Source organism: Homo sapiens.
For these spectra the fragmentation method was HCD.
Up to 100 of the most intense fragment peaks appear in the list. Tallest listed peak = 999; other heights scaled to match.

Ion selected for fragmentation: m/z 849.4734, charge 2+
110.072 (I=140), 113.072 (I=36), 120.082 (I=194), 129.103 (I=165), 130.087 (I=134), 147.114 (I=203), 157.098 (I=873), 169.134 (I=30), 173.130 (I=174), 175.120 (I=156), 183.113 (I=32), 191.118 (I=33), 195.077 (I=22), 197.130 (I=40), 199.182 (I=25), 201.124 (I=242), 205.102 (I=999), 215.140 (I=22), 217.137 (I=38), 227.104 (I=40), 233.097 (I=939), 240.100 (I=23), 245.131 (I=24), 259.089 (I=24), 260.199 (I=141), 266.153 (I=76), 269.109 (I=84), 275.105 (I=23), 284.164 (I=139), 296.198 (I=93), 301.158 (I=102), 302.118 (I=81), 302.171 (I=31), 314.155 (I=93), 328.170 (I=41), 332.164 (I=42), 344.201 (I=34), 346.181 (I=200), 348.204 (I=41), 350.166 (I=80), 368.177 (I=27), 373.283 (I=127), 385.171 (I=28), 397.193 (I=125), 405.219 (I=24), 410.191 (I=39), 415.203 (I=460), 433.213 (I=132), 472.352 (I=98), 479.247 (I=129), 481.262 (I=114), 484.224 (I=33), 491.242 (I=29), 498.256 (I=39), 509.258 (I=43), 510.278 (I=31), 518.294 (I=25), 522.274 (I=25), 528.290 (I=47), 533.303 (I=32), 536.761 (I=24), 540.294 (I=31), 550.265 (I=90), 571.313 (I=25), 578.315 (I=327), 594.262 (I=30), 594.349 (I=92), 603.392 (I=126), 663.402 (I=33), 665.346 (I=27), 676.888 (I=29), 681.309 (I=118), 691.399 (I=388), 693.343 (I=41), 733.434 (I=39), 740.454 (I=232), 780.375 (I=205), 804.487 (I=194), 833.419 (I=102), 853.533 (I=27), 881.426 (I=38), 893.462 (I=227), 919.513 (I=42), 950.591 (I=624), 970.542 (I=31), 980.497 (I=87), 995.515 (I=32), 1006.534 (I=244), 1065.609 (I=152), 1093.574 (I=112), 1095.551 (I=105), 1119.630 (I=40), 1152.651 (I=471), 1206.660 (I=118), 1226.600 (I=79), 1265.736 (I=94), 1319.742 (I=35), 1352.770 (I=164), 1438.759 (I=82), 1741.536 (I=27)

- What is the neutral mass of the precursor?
  Neutral mass: 1696.932 Da; formula: (m/z − 1.00728) × 2.

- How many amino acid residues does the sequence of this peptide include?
  15 residues long.

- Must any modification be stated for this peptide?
  No, none.

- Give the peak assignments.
  147.114 y(1) | 260.199 y(2) | 373.283 y(3) | 472.352 y(4) | 603.392 y(5) | 740.454 y(6) | 853.533 y(7) | 950.591 y(8) | 1065.609 y(9) | 1152.651 y(10) | 1265.736 y(11) | 1352.770 y(12) | 676.888 y(12)^2 | 733.434 y(13)^2 | 233.097 b(2) | 346.181 b(3) | 433.213 b(4) | 1095.551 b(10) | 1226.600 b(11) | 1438.759 b(13) | 129.103 y(1)-H2O | 130.087 y(1)-NH3 | 328.170 b(3)-H2O | 415.203 b(4)-H2O | 528.290 b(5)-H2O | 205.102 a(2) | 405.219 a(4) | 173.130 internal LS-CO | 183.113 internal LS-H2O | 201.124 internal LS | 217.137 internal ML-CO | 245.131 internal ML | 269.109 internal HM | 314.155 internal MLS-H2O | 332.164 internal MLS | 344.201 internal MVL | 348.204 internal PIH | 368.177 internal HMV | 479.247 internal PIHM | 481.262 internal IHMV | 578.315 internal PIHMV | 691.399 internal PIHMVL | 110.072 immonium H

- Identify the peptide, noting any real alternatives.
  TMLSISDPIHMVLIK
Assignment confidence: secure, 99%

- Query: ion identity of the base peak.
  The peak at m/z 205.102 comes from a(2), that is, the first 2 residues (TM), charge 1+, minus CO.

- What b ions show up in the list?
  b2, b3, b4, b10, b11 and b13.

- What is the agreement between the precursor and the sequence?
  Error +3.9 ppm vs. calculated m/z 849.4701.

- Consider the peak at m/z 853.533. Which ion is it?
  The ion observed at m/z 853.533 is y(7). It represents the last 7 residues (IHMVLIK), charge 1+.